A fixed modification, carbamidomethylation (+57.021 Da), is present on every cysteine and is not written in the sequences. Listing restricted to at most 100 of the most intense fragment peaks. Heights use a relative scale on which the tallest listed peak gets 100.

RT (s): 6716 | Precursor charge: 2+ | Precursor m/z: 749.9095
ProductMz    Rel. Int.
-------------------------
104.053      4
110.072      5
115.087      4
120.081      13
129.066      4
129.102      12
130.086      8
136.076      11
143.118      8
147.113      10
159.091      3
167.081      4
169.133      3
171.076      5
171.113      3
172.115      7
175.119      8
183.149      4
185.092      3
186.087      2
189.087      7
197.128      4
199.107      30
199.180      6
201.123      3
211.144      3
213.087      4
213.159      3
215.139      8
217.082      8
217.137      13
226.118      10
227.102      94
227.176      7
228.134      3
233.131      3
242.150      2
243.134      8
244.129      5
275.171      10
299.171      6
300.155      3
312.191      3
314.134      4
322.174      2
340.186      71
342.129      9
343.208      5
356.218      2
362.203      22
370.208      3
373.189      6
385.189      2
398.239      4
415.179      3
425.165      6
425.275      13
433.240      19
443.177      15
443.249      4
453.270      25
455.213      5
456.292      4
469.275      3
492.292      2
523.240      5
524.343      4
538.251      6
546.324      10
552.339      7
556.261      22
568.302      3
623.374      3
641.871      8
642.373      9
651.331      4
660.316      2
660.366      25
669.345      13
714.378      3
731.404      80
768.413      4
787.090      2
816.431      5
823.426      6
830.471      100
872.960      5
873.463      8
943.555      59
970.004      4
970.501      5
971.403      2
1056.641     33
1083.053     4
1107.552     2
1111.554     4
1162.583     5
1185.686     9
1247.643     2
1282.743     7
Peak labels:
mz,ion
147.11,y1
275.17,y3
362.20,y4
433.24,y5
546.32,y6
660.37,y7
731.40,y8
830.47,y9
943.56,y10
1056.64,y11
1185.69,y12
1282.74,y13
641.87,y13++
217.08,b2
314.13,b3
443.18,b4
556.26,b5
669.35,b6
768.41,b7
129.10,y1-H2O
130.09,y1-NH3
201.12,y2-NH3
322.17,y7-NH3++
714.38,y8-NH3
425.17,b4-H2O
538.25,b5-H2O
651.33,b6-H2O
189.09,a2
415.18,a4
129.07,internal GA
143.12,internal VA-CO
171.11,internal VA
185.09,internal DP-CO
186.09,internal AN
199.11,internal PE-CO
199.18,internal LL-CO
213.09,internal DP
213.16,internal LV
215.14,internal EL-CO
227.10,internal PE
227.18,internal LL
228.13,internal NL
243.13,internal EL
299.17,internal ANL
340.19,internal PEL
342.13,internal DPE
356.22,internal ELL
370.21,internal ANLA
398.24,internal LVAN
453.27,internal PELL
455.21,internal DPEL
552.34,internal PELLV
623.37,internal PELLVA
642.37,y13++ isotope
First choice: TDPELLVANLASGAK
Match probability: 0.99
PTMs: none
Theoretical neutral mass: 1497.8039 Da
Matched intensity: 79%
Cleavages seen: 12 of 14

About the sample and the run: Sample species: Dicentrarchus labrax. Sample conditions: material: liver; time: 85 days of feeding. The sample was digested using trypsin. Acquisition instrument: Q Exactive.